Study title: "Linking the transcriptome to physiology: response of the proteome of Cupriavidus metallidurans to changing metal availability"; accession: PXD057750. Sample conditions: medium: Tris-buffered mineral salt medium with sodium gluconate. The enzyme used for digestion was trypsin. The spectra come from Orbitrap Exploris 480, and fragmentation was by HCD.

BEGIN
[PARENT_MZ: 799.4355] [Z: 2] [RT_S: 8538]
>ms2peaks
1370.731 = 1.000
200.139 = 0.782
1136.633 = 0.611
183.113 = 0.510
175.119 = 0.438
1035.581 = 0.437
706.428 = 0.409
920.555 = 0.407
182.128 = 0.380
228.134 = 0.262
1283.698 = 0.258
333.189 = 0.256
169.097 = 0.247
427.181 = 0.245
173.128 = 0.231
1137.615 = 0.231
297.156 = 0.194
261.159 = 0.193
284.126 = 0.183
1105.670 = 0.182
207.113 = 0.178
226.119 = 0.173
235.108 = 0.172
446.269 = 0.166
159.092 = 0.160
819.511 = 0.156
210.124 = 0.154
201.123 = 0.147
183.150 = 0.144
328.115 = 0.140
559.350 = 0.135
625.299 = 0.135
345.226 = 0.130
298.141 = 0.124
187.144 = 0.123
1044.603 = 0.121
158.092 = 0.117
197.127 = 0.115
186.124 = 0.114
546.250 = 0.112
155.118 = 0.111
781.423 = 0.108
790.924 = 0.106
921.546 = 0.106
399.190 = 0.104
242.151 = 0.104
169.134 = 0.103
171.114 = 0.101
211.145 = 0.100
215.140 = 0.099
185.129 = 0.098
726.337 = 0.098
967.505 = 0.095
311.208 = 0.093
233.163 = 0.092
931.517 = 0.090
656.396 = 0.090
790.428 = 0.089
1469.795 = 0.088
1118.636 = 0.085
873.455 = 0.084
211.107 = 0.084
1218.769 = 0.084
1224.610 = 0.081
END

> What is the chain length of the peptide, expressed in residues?
Peptide length = 14 residues.

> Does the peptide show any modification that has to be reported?
None.

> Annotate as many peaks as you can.
175.119 y_1 +R, 333.189 y_3 +GT, 446.269 y_4 +I, 559.350 y_5 +I, 706.428 y_6 +F, 819.511 y_7 +I, 920.555 y_8 +T, 1035.581 y_9 +D, 1136.633 y_10 +T, 1283.698 y_11 +F, 1370.731 y_12 +S, 1469.795 y_13 +V, 228.134 b_2 +QV, 158.092 y_1-NH3, 1118.636 y_10-H2O, 210.124 b_2-H2O, 211.107 b_2-NH3, 297.156 b_3-H2O, 298.141 b_3-NH3, 546.250 b_5-NH3, 200.139 a_2, 790.428 parent-H2O^2, 790.924 parent-NH3^2, 171.114 int IG, 187.144 int TI-CO, 197.127 int TI-H2O, 207.113 int SF-CO, 215.140 int TI, 233.163 int IF-CO, 235.108 int SF, 261.159 int IF

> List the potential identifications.
- QVSFTDTIFIIGTR (99%)

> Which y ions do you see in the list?
y1, y3, y4, y5, y6, y7, y8, y9, y10, y11, y12 and y13.

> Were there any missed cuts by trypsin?
There are none.

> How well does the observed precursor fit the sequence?
Taking 799.4329 as the calculated m/z, the error equals +3.3 ppm.

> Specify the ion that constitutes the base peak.
For m/z 1370.731, the assignment is y_12: the last 12 residues (SFTDTIFIIGTR), charge 1+.